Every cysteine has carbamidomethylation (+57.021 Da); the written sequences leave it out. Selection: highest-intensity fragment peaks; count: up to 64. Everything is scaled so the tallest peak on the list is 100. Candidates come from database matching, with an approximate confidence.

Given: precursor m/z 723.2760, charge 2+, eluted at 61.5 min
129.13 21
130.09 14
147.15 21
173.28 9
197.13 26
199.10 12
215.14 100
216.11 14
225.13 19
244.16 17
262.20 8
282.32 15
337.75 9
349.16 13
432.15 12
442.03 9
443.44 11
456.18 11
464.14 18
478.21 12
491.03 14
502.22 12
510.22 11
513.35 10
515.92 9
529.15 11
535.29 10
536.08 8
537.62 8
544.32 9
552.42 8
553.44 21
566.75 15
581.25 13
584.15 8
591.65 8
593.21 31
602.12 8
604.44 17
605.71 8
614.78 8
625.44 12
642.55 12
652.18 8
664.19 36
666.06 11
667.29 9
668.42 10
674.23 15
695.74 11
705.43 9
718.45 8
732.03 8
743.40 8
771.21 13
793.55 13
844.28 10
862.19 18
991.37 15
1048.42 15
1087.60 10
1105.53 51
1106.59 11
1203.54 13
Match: EIGGES[+79.9663]EAEDSDK, very strong
Backbone bonds with an ion: 8 of 12
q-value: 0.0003
Protein's organism: Saccharomyces cerevisiae
Precursor neutral mass: 1444.537 Da
Annotated peaks:
  129.13 y1-H2O
  147.15 y1
  215.14 a2
  225.13 b2-H2O
  244.16 y2-H2O
  262.20 y2
  349.16 y3
  464.14 y4
  553.44 y11-H3PO4^2
  593.21 y5
  602.12 y11^2
  664.19 y6
  674.23 precursor-H3PO4^2
  793.55 y7
  991.37 y9-H3PO4
  1048.42 y10-H3PO4
  1105.53 y11-H3PO4
  1106.59 y11-H3PO4 isotope
  1203.54 y11

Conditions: Sample species: Saccharomyces cerevisiae. Digestion: trypsin. Note that the instrument was Orbitrap Fusion Lumos. The fragment scans are low resolution (about ±0.5 m/z).